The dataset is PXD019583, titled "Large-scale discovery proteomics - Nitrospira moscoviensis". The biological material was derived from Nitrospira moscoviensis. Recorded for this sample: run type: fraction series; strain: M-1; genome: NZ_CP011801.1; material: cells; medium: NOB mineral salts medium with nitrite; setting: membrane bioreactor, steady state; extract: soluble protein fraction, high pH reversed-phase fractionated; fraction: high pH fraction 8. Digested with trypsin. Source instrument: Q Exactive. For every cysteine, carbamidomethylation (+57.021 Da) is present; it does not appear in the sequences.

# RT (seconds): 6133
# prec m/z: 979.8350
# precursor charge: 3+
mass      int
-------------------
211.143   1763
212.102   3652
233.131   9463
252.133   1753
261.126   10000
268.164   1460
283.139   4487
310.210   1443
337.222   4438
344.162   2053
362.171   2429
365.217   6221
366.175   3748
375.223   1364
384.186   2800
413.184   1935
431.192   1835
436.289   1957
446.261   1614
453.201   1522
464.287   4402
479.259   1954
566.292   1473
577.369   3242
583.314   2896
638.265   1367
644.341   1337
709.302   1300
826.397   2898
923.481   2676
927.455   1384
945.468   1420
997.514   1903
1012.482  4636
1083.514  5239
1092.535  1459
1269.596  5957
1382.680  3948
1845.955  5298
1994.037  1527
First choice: M(+15.99)LTSPNATIFPGPLVLWAWNEHAVEK - highly likely
Elemental formula: C137H205N33O37S | Mass error: -2.1 ppm | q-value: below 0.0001 | From protein: 2-oxoglutarate:ferredoxin oxidoreductase delta subunit (forD, A0A0K2G932) | Observed mass: 2936.483 Da
Fragment ions:
211.14,internal PL
212.10,internal PN
233.13,a2
252.13,internal PGP
261.13,b2
268.16,internal GPL
283.14,internal PNA
310.21,internal PLV
344.16,b3-H2O
362.17,b3
365.22,internal PGPL
375.22,y3
384.19,internal PNAT
431.19,b4-H2O
446.26,y4
464.29,internal PGPLV
566.29,y5-NH3
577.37,internal PGPLVL
583.31,y5
644.34,internal PNATIF
826.40,y7
923.48,y16 2+
927.46,b9-H2O
945.47,b9
1012.48,y8
1083.51,y9
1092.54,b10
1269.60,y10
1382.68,y11
1845.96,y16